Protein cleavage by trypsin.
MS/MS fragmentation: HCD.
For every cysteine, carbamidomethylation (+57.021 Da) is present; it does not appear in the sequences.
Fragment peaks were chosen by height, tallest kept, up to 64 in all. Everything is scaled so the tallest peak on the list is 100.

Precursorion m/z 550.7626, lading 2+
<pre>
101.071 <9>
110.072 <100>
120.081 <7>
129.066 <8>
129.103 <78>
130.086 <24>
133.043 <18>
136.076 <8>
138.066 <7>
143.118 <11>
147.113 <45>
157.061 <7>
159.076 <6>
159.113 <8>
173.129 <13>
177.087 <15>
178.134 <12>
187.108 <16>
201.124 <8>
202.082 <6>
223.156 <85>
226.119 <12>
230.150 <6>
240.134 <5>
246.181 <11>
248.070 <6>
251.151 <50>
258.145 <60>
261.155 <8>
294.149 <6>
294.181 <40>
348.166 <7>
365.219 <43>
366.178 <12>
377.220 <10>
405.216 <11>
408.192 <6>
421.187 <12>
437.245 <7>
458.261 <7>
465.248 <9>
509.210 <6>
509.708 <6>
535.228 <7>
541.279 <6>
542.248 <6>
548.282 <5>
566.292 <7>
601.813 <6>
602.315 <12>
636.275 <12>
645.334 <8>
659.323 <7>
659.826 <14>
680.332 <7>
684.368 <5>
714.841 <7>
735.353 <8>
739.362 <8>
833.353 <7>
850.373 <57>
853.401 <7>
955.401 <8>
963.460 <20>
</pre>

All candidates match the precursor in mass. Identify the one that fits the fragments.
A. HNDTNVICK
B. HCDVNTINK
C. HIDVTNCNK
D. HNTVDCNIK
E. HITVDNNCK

Option C: HIDVTNCNK. Match counts for b and y ions: 2 for A, 3 for B, 13 for C, 2 for D and 8 for E.

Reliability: 0.99
Assignments:
110.072: Imm-H
223.156: a2+
129.103: y1-H2O+
850.373: y7+
251.151: b2+
147.113: y1+
130.086: y1-NH3+
963.460: y8+
133.043: Imm-C(cam)
173.129: int VT-CO
366.178: b3+
636.275: y5+
421.187: y3+
465.248: b4+
261.155: y2+
735.353: y6+
201.124: int VT
348.166: b3-H2O+
535.228: y4+
680.332: b6+
566.292: b5+
833.353: y7-NH3+
542.248: precursor-NH3++
548.282: b5-H2O+